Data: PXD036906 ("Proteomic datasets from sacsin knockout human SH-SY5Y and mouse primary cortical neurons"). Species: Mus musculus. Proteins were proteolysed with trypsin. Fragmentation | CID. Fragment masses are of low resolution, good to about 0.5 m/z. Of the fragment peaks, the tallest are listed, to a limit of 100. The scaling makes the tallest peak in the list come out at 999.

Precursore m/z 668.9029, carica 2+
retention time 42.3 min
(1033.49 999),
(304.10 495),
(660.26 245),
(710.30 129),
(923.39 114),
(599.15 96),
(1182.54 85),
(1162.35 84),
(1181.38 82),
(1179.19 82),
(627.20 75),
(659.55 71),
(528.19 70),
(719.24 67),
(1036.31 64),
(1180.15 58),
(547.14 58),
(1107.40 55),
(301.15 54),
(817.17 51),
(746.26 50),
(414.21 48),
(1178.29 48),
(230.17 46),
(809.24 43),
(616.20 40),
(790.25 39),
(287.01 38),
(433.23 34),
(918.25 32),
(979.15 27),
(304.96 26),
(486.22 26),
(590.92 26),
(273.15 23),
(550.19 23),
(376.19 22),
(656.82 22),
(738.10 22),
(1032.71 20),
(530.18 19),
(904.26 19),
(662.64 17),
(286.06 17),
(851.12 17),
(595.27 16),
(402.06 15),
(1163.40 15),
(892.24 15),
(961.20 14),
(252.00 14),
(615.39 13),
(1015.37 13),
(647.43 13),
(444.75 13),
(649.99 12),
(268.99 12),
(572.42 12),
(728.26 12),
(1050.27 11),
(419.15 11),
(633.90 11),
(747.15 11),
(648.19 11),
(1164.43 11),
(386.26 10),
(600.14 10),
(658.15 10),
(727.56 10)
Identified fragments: 273.15 [a(1)] | 301.15 [b(1)] | 376.19 [y(1)] | 414.21 [b(2)] | 433.23 [y(2)] | 528.19 [b(3)] | 547.14 [y(3)] | 599.15 [a(4)] | 627.20 [b(4)] | 710.30 [y(4)] | 790.25 [b(5)] | 809.24 [y(5)] | 923.39 [y(6)]
Assignment: [TMT6plex]-ALNVYNGK[TMT6plex]
Confidence: 0.99
Not ruled out: none close
Modifications: a TMT 6/10/11-plex tag on the N-terminus and a TMT 6/10/11-plex tag on K8
Molecular formula: C55[13C]8H103N13[15N]2O16
Calculated monoisotopic mass: 1335.7916 Da
Error: -0.3 ppm
Share of listed intensity explained: 20%
Backbone bonds with an ion: 7 of 7
Source protein: Lysosomal acid phosphatase (Acp2, P24638)
Position in protein: 296-303
Observed mass: 1335.791 Da
Cleavage: one end was not made by the enzyme
Order not fixed by the main ion series: none